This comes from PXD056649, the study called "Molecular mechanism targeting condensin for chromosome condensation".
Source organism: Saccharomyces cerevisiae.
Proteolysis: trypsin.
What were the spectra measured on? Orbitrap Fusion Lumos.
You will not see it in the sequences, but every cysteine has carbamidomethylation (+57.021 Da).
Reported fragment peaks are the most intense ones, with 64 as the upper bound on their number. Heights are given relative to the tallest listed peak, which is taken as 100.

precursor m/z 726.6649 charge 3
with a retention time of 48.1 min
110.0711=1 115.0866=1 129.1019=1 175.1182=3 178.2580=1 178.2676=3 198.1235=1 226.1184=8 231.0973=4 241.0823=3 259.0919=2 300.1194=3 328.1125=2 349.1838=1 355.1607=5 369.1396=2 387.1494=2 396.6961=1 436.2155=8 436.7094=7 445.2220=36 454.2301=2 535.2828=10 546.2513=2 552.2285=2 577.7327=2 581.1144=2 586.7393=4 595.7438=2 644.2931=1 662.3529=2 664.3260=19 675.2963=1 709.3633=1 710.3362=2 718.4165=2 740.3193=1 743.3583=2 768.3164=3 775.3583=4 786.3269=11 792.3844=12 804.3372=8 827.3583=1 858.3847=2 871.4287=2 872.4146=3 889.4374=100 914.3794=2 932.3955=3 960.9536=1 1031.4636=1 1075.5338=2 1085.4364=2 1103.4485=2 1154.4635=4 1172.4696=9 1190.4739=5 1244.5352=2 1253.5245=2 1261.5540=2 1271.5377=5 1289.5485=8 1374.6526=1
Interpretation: EESSNKEPSDSVPQEVSSSR, firm, 99%
Modifications: none
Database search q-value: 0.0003
Source protein: Histone-lysine N-methyltransferase, H3 lysine-4 specific (SET1, P38827)
Taxon: Saccharomyces cerevisiae
Labelled peaks: 175.1182 is y1 | 198.1235 is internal PQ-CO | 226.1184 is internal PQ | 231.0973 is a2 | 241.0823 is b2-H2O | 259.0919 is b2 | 300.1194 is internal PSD | 328.1125 is b3-H2O | 349.1838 is y3 | 355.1607 is internal PQE | 387.1494 is internal PSDS | 396.6961 is y7++ | 436.2155 is y4 | 436.7094 is y8-NH3++ | 445.2220 is y8++ | 454.2301 is internal VPQE | 535.2828 is y5 | 552.2285 is b10++ | 586.7393 is b11-H2O++ | 595.7438 is b11++ | 664.3260 is y6 | 675.2963 is b6 | 775.3583 is y7-NH3 | 786.3269 is b7-H2O | 792.3844 is y7 | 804.3372 is b7 | 871.4287 is y8-H2O | 872.4146 is y8-NH3 | 889.4374 is y8 | 1075.5338 is y10 | 1085.4364 is b10-H2O | 1103.4485 is b10 | 1172.4696 is b11-H2O | 1190.4739 is b11 | 1261.5540 is a12 | 1271.5377 is b12-H2O | 1289.5485 is b12 | 1374.6526 is y13